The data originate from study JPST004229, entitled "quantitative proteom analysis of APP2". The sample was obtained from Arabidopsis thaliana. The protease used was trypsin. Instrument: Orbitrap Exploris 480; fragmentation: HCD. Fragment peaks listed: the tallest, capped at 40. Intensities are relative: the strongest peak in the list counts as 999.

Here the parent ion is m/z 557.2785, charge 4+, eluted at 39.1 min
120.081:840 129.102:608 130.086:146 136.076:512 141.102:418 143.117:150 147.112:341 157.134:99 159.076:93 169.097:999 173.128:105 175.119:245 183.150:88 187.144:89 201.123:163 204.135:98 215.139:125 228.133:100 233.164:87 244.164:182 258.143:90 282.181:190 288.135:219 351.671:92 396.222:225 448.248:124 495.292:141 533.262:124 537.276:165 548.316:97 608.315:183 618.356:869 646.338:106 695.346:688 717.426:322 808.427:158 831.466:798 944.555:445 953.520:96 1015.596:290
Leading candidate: GPAHFGYGSGTLQGHLLAGEEK
Match probability: 60%
Other possibilities: none close
Ion assignments: y(1) +K at 147.112, y(5) at 533.262, y(6) +L at 646.338, y(9) +GHL at 953.520, y(1)-H2O at 129.102, y(1)-NH3 at 130.086, y(2)-H2O at 258.143, immonium F at 120.081, immonium Y at 136.076
Further peaks fit a co-eluting peptide: GTFISAGGFTR (2+), giving b(2) at 159.076, y(1) at 175.119, y(5) at 537.276, y(6) at 608.315, y(7) at 695.346, y(8) at 808.427